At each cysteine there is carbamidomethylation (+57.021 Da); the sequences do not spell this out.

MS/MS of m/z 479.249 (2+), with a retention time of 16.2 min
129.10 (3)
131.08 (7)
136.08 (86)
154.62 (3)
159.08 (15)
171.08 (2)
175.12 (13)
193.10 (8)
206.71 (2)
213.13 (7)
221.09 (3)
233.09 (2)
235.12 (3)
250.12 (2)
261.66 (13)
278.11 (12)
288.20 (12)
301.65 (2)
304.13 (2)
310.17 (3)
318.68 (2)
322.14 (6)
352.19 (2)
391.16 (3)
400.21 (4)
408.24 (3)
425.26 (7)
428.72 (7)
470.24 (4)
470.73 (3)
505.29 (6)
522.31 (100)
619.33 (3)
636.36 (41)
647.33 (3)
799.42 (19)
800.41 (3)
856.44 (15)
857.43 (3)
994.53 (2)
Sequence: TGYNPHLR
Est. probability: 0.99
Modified residues: none; Molecular formula: C42H64N14O12; Monoisotopic mass: 956.4828 Da; Intensity explained: 92%; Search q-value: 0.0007; Observed mass: 956.483 Da
Peaks accounted for: 131.08 a(2) | 136.08 Imm-Y | 159.08 b(2) | 175.12 y(1) | 193.10 int. GY-CO | 221.09 int. GY | 235.12 int. PH | 250.12 int. YN-CO | 261.66 y(4)^2+ | 278.11 int. YN | 288.20 y(2) | 304.13 b(3)-H2O | 310.17 y(5)-NH3^2+ | 318.68 y(5)^2+ | 322.14 b(3) | 400.21 y(6)^2+ | 408.24 y(3)-NH3 | 425.26 y(3) | 428.72 y(7)^2+ | 470.24 parent-H2O^2+ | 470.73 parent-NH3^2+ | 505.29 y(4)-NH3 | 522.31 y(4) | 619.33 y(5)-NH3 | 636.36 y(5) | 799.42 y(6) | 856.44 y(7)

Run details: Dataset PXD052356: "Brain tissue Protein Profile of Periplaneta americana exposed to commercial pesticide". The sample was prepared from Periplaneta americana. Experimental condition: material: brain tissue; treatment: commercial pesticide (Laxman Rekha). Protease for the digest: trypsin. Acquisition: HCD on Q Exactive.